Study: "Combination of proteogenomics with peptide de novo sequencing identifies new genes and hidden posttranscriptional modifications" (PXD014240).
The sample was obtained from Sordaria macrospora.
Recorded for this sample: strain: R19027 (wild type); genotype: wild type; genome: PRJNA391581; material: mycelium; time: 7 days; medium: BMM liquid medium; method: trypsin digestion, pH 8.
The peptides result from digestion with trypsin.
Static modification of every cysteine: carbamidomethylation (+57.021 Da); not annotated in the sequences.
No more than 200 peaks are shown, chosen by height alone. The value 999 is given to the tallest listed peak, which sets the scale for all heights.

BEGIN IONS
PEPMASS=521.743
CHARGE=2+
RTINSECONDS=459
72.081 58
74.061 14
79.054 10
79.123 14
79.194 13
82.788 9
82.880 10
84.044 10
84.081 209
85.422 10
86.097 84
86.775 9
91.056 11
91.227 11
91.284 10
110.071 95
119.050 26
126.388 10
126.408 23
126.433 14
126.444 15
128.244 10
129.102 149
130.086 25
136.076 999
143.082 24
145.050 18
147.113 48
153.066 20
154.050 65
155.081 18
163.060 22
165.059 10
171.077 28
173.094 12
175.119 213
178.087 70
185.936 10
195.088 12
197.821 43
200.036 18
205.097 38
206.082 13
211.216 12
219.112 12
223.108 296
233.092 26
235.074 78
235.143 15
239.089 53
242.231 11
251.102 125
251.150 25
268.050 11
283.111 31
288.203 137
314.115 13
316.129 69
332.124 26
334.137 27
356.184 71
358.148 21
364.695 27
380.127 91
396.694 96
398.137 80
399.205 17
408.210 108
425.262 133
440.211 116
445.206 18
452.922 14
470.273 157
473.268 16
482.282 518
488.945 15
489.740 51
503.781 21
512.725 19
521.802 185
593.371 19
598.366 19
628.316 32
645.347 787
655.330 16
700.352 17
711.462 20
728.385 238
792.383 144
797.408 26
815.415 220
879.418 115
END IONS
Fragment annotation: 175.119 y1 +R, 288.203 y2 +I, 425.262 y3 +H, 482.282 y4 +G, 645.347 y5 +Y, 792.383 y6 +M[+15.9949], 396.694 y6++, 879.418 y7 +S, 440.211 y7++, 251.102 b2 +YS, 398.137 b3 +M[+15.9949], 628.316 y5-NH3, 728.385 y6-CH4SO, 364.695 y6-CH4SO++, 815.415 y7-CH4SO, 408.210 y7-CH4SO++, 233.092 b2-H2O, 334.137 b3-CH4SO, 380.127 b3-H2O, 223.108 a2, 489.740 parent-CH4SO++, 195.088 int. GH, 235.074 int. SM[+15.9949], 251.150 int. HI, 86.097 imm L/I, 110.071 imm H, 136.076 imm Y
Plausible peptides: {"YSM[+15.9949]YGHIR": "99%"}
Mods: oxidation on M3; Chemical formula: C46H67N13O13S; Share of listed intensity explained: 70%; Bonds covered: 7 of 7; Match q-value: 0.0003; From protein: Flavodoxin-like domain-containing protein (SMACR_00501, A0A8S8ZX84); Species: Sordaria macrospora; Neutral mass: 1041.471 Da; Peptide ends: one end was not made by the enzyme; Order not fixed by the main ion series: none